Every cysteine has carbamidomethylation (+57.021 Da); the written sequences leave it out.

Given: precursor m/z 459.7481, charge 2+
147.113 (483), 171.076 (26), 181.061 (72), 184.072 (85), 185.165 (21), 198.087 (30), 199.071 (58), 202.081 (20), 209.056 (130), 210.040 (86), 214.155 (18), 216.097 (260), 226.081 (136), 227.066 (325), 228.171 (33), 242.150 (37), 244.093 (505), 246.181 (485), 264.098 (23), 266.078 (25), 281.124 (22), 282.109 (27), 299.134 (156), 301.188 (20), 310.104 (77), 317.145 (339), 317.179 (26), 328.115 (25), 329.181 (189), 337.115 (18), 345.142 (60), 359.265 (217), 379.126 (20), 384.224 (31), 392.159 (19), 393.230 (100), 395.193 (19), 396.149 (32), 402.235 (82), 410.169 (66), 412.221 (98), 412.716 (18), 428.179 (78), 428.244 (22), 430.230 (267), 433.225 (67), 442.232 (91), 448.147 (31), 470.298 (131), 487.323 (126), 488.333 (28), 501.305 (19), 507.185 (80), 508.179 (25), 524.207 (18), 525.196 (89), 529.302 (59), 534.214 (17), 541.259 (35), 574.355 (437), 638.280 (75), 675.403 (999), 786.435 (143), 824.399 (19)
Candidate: DQTSQIVK
How sure: high
Modified residues: none
Molecular formula: C38H67N11O15
Calculated mass: 917.4818 Da
Backbone bonds with an ion: 7 of 7
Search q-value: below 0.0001
Protein: Small ribosomal subunit protein uS15 (rpsO, Q6MMS3)
Organism: Bdellovibrio bacteriovorus
Peak annotations:
  147.113 y1
  246.181 y2
  359.265 y3
  487.323 y4
  574.355 y5
  675.403 y6
  402.235 y7²⁺
  244.093 b2
  345.142 b3
  228.171 y2-H2O
  470.298 y4-NH3
  786.435 y7-NH3
  393.230 y7-H2O²⁺
  226.081 b2-H2O
  227.066 b2-NH3
  328.115 b3-NH3
  216.097 a2
  317.145 a3
  214.155 int QI-CO
  242.150 int QI
  329.181 int SQI
  430.230 int TSQI

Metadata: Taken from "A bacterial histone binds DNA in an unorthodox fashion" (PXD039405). Sample conditions: organism: Bdellovibrio bacteriovorus; material: cells; extract: whole cell extract; method: Q Exactive, HCD, 120 min gradient. Proteolytic enzyme: trypsin. MS/MS fragmentation: HCD.